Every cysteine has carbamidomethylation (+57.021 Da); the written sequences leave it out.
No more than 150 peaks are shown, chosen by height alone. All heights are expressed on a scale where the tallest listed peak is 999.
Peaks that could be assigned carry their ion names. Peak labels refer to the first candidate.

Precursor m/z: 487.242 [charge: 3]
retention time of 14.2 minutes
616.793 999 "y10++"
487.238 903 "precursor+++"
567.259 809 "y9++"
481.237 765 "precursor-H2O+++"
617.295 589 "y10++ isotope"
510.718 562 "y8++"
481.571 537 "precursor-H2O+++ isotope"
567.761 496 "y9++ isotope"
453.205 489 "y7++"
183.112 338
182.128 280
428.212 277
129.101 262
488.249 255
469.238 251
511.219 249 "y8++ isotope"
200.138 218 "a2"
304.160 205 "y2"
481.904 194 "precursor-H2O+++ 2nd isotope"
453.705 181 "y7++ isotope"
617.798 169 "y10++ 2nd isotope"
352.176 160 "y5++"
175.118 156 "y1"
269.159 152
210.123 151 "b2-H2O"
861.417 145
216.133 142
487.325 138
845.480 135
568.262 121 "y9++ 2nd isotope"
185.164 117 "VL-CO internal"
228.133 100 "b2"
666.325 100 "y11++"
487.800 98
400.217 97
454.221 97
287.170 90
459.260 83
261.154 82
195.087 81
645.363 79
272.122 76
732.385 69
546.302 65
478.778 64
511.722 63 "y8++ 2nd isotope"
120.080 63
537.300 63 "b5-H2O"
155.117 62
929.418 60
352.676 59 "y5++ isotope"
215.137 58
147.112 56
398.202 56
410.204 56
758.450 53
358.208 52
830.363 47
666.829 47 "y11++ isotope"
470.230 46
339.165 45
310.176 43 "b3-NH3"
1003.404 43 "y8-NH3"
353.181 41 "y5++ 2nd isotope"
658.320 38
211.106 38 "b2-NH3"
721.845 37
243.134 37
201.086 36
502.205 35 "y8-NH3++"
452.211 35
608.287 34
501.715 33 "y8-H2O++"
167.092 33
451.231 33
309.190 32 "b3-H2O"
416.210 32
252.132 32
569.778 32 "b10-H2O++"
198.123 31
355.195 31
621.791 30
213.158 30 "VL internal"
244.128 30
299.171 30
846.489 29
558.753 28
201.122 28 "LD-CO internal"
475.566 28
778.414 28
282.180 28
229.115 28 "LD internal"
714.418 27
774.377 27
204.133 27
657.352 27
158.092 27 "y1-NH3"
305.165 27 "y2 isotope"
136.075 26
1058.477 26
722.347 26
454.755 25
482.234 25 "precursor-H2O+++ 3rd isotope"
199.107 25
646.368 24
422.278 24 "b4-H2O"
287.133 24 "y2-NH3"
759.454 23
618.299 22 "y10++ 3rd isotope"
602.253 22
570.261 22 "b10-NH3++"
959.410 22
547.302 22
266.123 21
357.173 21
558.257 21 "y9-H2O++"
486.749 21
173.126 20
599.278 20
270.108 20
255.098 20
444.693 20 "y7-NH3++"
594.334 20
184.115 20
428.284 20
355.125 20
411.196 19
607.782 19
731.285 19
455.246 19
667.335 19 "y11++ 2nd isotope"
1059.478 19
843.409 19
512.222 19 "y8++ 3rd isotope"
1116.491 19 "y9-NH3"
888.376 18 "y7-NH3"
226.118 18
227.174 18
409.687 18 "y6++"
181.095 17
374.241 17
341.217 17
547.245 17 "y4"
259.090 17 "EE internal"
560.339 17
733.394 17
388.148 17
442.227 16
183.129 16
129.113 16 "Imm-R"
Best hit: QVVLDSDRNEER
Est. probability: 0.99
Mods: none
Bond coverage: 10 of 11
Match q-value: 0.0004
Protein match: MATH domain-containing protein (pqn-87, G2HK03)
Location: 821-832
Stretches of unproven order: N9-E10

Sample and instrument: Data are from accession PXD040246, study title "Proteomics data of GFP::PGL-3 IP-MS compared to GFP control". The specimen is from Caenorhabditis elegans. Digestion protease: trypsin. Which instrument and fragmentation? Orbitrap Exploris 480 and HCD.